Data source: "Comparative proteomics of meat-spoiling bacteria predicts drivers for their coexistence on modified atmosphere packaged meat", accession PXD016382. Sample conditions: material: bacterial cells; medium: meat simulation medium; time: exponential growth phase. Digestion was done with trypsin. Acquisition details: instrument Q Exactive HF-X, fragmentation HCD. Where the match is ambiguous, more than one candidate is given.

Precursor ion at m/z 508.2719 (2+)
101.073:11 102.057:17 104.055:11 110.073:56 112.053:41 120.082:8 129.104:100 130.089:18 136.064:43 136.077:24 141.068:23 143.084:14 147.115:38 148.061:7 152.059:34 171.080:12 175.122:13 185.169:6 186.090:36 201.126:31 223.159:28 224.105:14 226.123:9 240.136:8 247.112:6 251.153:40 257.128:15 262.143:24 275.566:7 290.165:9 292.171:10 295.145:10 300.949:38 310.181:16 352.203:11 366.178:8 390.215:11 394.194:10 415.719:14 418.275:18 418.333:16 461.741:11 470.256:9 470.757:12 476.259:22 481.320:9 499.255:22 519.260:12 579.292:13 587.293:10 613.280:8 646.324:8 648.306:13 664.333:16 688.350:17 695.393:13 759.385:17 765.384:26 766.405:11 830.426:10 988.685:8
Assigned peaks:
y1-H2O+ 129.104
immonium H 110.073
b2+ 251.153
y1+ 147.115
a2+ 223.159
y6+ 765.384
immonium Y 136.077
y1-NH3+ 130.089
immonium E 102.057
b6-H2O+ 688.350
y2+ 310.181
y5+ 664.333
immonium Q 101.073
b3+ 352.203
y2-H2O+ 292.171
y5-H2O+ 646.324
Interpretation: HLTPQEYK, fairly high
Modifications: none; Calculated monoisotopic mass: 1014.5134 Da; Matched intensity: 39%; Source protein: RNA polymerase subunit sigma-70 (deoR, A0A1D2LIC1); Neutral mass: 1014.529 Da